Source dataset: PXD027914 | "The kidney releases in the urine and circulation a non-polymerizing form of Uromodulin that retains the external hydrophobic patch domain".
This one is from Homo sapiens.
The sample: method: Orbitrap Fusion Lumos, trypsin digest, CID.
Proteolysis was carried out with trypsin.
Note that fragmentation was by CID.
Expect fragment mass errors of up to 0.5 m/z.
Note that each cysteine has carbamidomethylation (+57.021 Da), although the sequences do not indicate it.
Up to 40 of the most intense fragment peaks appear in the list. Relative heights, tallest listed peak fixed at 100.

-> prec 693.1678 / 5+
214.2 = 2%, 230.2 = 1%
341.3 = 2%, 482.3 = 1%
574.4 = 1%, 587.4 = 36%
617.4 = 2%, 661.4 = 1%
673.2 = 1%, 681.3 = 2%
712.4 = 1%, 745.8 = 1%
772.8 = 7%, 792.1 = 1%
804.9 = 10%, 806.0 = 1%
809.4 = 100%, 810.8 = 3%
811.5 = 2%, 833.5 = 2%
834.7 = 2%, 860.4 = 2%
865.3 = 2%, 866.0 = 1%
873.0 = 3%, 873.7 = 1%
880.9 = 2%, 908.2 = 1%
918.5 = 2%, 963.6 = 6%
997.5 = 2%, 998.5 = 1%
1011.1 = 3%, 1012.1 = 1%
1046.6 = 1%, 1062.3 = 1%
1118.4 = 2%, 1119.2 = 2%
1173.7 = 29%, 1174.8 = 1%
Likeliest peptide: TKPREEQYNSTYRVVSVLTVLHQDWLNGK as its M+1 isotope (moderate); alternatively TKPREEQYN(+0.98)STYRVVSVLTVLHQDWLNGK (very low)
The extra dalton could be deamidation or an isotope peak.
Explained peaks, taking the likeliest candidate:
mz,ion
772.8,y20^3
810.8,y21^3
997.5,y8
998.5,y8 isotope